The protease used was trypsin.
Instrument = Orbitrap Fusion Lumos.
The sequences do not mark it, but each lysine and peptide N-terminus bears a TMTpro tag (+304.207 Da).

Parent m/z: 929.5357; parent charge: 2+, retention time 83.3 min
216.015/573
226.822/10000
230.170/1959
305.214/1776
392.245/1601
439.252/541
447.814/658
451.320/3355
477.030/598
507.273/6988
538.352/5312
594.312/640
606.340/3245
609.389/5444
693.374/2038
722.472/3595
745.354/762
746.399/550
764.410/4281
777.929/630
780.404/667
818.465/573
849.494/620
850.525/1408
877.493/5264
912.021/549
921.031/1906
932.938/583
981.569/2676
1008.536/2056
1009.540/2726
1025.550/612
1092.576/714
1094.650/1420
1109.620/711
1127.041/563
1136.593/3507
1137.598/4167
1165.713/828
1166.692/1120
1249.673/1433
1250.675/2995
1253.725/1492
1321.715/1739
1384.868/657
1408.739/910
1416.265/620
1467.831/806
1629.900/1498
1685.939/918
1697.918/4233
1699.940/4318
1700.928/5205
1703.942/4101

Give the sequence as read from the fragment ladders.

Precursor m/z = 929.5357, charge = 2+, neutral mass = 1857.057 Da.

The y series is read from the C-terminus and starts from water plus a proton (19.018):
y1 451.320: +432.302 = K(+304.21)
y2 538.352: +87.032 = S
y3 609.389: +71.037 = A
y4 722.472: +113.083 = L/I
y5 850.525: +128.053 = Q
y6 981.569: +131.044 = M
y7 1094.650: +113.081 = L/I
Last y -> MH+ (whole peptide): 763.41 = a gap (residues unknown)

From the N-terminus, the b series, with one proton (1.007) as its origin:
b1 392.245: +391.238 = S with the terminal +304.21
b2 507.273: +115.028 = D
b3 606.340: +99.067 = V
b4 693.374: +87.034 = S
b5 764.410: +71.036 = A
b6 877.493: +113.083 = L/I
b7 1008.536: +131.043 = M
b8 1136.593: +128.057 = Q
b9 1249.673: +113.080 = L/I
MH+ less water exceeds the last b ion by 590.38, corresponding to a gap (residues unknown)

We match the spectrum to SDVSALMQLASK, calculated mass 1857.053 Da. Caveat: nothing in these steps tells L from I.

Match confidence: 99%
Matched peaks:
cleaved tag: 305.21
b_1+: 392.25
y_1+: 451.32
b_2+: 507.27
y_2+: 538.35
b_3+: 606.34
y_3+: 609.39
b_4+: 693.37
y_4+: 722.47
b_5-H2O+: 746.40
b_5+: 764.41
a_6+: 849.49
y_5+: 850.53
b_6+: 877.49
y_6+: 981.57
b_7+: 1008.54
y_7+: 1094.65
b_8+: 1136.59
b_8+ isotope: 1137.60
b_9+: 1249.67